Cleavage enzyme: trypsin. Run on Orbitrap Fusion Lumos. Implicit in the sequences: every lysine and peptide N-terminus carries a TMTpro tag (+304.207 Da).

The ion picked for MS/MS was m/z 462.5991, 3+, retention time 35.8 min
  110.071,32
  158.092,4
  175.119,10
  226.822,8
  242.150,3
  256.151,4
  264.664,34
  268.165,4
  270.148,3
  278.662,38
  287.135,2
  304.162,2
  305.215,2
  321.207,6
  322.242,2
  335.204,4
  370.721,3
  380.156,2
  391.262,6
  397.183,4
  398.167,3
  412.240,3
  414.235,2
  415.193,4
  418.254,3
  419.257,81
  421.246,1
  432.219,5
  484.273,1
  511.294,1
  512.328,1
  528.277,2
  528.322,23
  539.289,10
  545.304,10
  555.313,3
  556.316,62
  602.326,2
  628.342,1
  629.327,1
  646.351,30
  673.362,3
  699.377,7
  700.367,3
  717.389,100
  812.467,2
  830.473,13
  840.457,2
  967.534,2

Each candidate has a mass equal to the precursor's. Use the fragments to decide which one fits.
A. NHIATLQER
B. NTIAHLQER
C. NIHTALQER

Answer: A

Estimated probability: 0.99
Ion assignments:
H immonium	110.071
y1-NH3	158.092
y1	175.119
LQ internal	242.150
b2-NH3 2+	270.148
b2 2+	278.662
y2-NH3	287.135
y2	304.162
cleaved tag	305.215
b3 2+	335.204
b4 2+	370.721
a1	391.262
b5-H2O 2+	412.240
ATLQ internal	414.235
y3-NH3	415.193
b1	419.257
b5 2+	421.246
y3	432.219
y8 2+	484.273
y4-NH3	528.277
a2	528.322
b2-NH3	539.289
y4	545.304
b2	556.316
y5-H2O	628.342
y5-NH3	629.327
y5	646.351
y6-H2O	699.377
y6-NH3	700.367
y6	717.389
y7-H2O	812.467
y7	830.473
y8	967.534